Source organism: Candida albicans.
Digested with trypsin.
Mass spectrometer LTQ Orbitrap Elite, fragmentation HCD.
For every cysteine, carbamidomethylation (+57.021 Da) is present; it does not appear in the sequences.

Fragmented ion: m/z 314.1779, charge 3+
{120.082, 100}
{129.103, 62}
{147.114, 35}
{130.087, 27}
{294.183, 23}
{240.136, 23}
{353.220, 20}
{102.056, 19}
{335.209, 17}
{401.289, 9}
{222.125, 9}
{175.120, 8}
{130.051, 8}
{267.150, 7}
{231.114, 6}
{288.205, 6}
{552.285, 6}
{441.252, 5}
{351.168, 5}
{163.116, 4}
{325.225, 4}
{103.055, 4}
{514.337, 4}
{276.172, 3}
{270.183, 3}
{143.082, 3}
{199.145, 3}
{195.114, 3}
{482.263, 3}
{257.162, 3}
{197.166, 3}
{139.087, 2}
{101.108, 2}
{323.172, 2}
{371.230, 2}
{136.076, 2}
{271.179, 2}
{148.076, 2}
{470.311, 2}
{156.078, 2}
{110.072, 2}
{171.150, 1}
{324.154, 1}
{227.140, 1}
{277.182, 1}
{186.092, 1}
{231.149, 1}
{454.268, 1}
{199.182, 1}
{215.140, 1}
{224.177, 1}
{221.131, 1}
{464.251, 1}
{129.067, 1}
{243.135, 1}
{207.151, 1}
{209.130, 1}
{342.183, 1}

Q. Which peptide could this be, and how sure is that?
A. EKLEFFK 98%

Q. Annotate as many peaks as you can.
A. 147.114 y1+, 294.183 y2+, 441.252 y3+, 221.131 y3++, 371.230 b3+, 129.103 y1-H2O+, 130.087 y1-NH3+, 276.172 y2-H2O+, 552.285 y4-H2O+, 240.136 b2-H2O+, 353.220 b3-H2O+, 482.263 b4-H2O+, 102.056 a1+, 215.140 int(LE-CO), 243.135 int(LE), 101.108 imm(K), 120.082 imm(F)

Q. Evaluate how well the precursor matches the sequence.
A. Error in ppm: +5.6 (calculated m/z 314.1761).

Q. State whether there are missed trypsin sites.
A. The enzyme failed to cut after K2, giving a count of 1.

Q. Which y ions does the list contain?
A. y1, y2 and y3.

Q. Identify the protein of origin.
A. Ccc1p (CCC1, Q59SS1), residues 160 to 166.